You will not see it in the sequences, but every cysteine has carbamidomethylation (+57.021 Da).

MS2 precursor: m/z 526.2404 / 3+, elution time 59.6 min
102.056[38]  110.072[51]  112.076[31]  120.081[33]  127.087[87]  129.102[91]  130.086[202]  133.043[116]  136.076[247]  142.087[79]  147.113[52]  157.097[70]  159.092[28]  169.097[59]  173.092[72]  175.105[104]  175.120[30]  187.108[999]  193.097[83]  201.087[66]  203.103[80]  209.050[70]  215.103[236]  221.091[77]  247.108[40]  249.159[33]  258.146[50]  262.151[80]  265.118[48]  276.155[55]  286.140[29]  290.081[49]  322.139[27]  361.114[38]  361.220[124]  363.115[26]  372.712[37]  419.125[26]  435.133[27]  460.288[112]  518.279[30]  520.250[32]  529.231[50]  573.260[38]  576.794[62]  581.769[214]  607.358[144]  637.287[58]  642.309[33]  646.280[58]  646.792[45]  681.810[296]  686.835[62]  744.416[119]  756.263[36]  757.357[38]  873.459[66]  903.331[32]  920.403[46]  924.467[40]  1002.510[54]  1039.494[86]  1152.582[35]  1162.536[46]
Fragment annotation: imm E (102.056), imm H (110.072), imm F (120.081), imm C(cam) (133.043), int. AE-CO (173.092), y1 (175.120), a2 (187.108), int. AE (201.087), b2 (215.103), a3 (258.146), y2 (262.151), b3 (286.140), int. EC (290.081), y3 (361.220), y6²⁺ (372.712), int. ECE (419.125), y4 (460.288), y9-NH3²⁺ (573.260), y9²⁺ (581.769), y5 (607.358), y10-H2O²⁺ (637.287), y11²⁺ (681.810), y6 (744.416), y7 (873.459), y8 (1002.510), y9 (1162.536)
Top hit: DVAECEEHFVVSR (secure, 99%)
Modifications: only the fixed ones; Elemental formula: C66H101N19O24S; Mass error: +0.4 ppm; Share of listed intensity explained: 58%; Bonds covered: 11 of 12; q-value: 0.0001; Neutral mass: 1575.699 Da

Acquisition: The sample originates from Arabidopsis thaliana. Experimental condition: strain: Columbia-0; genotype: wild type. Proteins were cut into peptides with trypsin. The instrument was Q Exactive HF, and the fragmentation method was HCD.